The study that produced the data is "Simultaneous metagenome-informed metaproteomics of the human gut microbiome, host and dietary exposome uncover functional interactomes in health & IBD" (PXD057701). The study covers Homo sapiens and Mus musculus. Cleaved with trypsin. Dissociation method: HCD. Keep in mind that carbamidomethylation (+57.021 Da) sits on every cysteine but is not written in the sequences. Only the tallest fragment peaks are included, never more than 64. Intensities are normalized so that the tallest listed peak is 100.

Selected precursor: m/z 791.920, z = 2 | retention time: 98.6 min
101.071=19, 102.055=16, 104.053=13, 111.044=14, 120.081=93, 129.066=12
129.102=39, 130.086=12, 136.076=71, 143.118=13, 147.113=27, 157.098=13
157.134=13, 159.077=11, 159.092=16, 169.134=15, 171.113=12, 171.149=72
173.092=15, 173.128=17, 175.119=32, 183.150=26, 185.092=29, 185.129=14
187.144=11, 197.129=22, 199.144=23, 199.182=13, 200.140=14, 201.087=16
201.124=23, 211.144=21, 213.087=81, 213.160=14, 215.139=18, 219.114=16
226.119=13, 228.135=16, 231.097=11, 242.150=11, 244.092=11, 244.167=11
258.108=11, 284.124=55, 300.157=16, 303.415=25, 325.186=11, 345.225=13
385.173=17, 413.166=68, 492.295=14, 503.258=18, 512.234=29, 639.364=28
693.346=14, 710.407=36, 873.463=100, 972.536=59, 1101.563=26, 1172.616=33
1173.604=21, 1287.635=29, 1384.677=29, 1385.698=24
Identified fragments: 175.12 y1 | 345.23 y3 | 492.30 y4 | 639.36 y5 | 710.41 y6 | 873.46 y7 | 972.54 y8 | 1101.56 y9 | 1172.62 y10 | 1287.64 y11 | 1384.68 y12 | 199.14 b2 | 171.15 a2 | 143.12 int. GL-28 | 169.13 int. VP-28 | 171.11 int. GL | 173.09 int. AE-28 | 185.09 int. PD-28 | 197.13 int. VP | 201.09 int. AE | 213.09 int. PD | 219.11 int. AF | 284.12 int. PDA | 300.16 int. AEV | 413.17 int. PDAE | 512.23 int. PDAEV | 102.06 immonium E | 120.08 immonium F | 136.08 immonium Y
Top hit: VVPDAEVYAFFGLR [near certain, 99%]
Elemental formula: C76H111N17O20
Calculated monoisotopic mass: 1581.8191 Da
Intensity explained: 65%
Backbone bonds with an ion: 11 of 13
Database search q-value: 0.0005
Measured neutral mass: 1581.825 Da
Order not fixed by the main ion series: G12-L13